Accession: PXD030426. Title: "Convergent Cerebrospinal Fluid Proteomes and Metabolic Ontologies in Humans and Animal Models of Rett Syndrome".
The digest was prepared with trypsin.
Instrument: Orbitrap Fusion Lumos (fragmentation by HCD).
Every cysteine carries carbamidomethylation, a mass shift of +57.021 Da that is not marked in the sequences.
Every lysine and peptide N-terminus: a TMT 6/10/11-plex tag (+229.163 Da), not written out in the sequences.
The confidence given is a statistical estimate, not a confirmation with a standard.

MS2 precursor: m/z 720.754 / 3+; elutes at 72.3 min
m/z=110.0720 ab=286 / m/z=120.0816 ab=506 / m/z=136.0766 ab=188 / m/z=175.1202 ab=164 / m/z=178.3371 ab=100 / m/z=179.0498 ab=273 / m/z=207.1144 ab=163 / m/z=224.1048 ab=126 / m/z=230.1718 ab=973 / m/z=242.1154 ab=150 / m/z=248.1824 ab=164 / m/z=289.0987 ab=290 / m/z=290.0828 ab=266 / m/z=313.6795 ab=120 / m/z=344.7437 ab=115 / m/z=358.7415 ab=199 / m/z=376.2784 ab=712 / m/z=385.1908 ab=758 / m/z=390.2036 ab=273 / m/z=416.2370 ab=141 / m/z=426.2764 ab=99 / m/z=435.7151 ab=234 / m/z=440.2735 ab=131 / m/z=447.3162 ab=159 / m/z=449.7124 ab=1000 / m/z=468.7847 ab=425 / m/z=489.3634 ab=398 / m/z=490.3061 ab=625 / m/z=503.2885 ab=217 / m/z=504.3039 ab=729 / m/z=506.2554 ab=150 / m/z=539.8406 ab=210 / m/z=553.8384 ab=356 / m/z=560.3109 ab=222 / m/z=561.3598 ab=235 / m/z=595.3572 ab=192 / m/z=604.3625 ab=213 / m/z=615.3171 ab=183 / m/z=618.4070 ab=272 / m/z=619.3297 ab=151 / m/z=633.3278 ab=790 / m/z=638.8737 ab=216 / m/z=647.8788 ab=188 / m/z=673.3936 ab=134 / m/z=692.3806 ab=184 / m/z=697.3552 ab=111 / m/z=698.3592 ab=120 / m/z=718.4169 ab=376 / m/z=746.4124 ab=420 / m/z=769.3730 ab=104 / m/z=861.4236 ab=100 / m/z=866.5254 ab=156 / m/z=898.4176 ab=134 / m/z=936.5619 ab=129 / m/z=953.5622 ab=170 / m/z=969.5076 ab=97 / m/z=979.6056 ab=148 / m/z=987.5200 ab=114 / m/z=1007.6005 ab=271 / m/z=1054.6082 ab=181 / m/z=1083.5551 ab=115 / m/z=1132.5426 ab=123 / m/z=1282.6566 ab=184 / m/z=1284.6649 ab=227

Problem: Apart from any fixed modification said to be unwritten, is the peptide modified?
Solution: No, none to report.

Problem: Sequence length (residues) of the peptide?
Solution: Its length is 13 residues.

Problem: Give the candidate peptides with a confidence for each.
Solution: KEYGAVTSFTELK [high]

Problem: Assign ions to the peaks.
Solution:
- 120.0816: imm F
- 136.0766: imm Y
- 230.1718: intact tag
- 358.7415: b2^2
- 376.2784: y1
- 440.2735: b3^2
- 468.7847: b4^2
- 489.3634: y2
- 504.3039: b5^2
- 553.8384: b6^2
- 595.3572: b7-H2O^2
- 604.3625: b7^2
- 618.4070: y3
- 638.8737: b8-H2O^2
- 647.8788: b8^2
- 866.5254: y5
- 936.5619: b4
- 953.5622: y6
- 979.6056: a5
- 1007.6005: b5
- 1054.6082: y7

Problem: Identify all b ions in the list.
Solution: b2, b3, b4, b5, b6, b7 and b8.